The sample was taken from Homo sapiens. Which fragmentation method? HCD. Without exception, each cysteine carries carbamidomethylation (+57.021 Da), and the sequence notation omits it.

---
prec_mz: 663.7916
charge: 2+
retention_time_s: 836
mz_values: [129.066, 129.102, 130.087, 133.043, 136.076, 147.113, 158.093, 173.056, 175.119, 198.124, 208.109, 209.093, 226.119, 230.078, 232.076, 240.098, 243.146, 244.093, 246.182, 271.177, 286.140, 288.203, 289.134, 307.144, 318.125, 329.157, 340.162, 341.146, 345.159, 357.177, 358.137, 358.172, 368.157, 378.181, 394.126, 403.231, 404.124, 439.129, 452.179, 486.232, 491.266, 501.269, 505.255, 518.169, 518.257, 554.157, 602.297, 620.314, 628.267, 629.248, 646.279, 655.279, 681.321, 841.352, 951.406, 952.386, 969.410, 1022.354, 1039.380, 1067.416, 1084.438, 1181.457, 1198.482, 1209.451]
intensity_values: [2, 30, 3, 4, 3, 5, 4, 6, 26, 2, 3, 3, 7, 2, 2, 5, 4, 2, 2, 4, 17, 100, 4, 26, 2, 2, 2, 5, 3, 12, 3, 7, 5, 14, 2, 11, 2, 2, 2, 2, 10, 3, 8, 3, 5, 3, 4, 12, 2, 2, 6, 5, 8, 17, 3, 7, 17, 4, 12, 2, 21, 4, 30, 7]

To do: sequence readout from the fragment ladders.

The neutral mass calculated from the precursor m/z 663.7916 and charge 2+ is 1325.569 Da.

y ions, from the C-terminus, starting at water plus a proton (19.018):
y1 175.119: +156.101 = R
y2 288.203: +113.084 = L/I
y3 403.231: +115.028 = D
y4 518.257: +115.026 = D
y5 681.321: +163.064 = Y
y6 841.352: +160.031 = C(+57.02)
y7 969.410: +128.058 = Q
y8 1084.438: +115.028 = D
y9 1198.482: +114.044 = N
From the end of the y ladder to the whole peptide (MH+): 128.09 = K

We read the b series from the N-terminus, starting from a proton (1.007):
b2 243.146: +242.139 = maybe E + L/I, or K + N; order not shown
b3 358.172: +115.026 = D
b4 486.232: +128.060 = Q
b? 1039.380: +553.148 = a gap, not read here
MH+ - H2O - last b ion: 269.19 = maybe L/I + R; order not shown

Calculated mass 1325.567 Da; matched peptide KNDQCYDDIR. The masses do not tell L from I, so that choice is not read from the ladders.

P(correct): 0.99
Assignments: 288.203 [y2] | 1198.482 [y9] | 175.119 [y1] | 1084.438 [y8] | 969.410 [y7] | 841.352 [y6] | 1039.380 [b8] | 403.231 [y3] | 681.321 [y5] | 952.386 [y7-NH3] | 358.172 [b3] | 226.119 [b2-NH3] | 518.257 [y4] | 655.279 [prec-NH3++] | 341.146 [b3-NH3] | 1181.457 [y9-NH3] | 1022.354 [b8-NH3] | 133.043 [imm C(cam)] | 243.146 [b2] | 271.177 [y2-NH3] | 158.093 [y1-NH3] | 358.137 [int. NDQ] | 554.157 [int. CYDD] | 951.406 [y7-H2O] | 518.169 [int. NDQC] | 136.076 [imm Y] | 244.093 [int. DQ] | 340.162 [b3-H2O] | 486.232 [b4] | 404.124 [int. DQC] | 230.078 [int. ND] | 439.129 [int. CYD] | 394.126 [int. YDD] | 1067.416 [y8-NH3]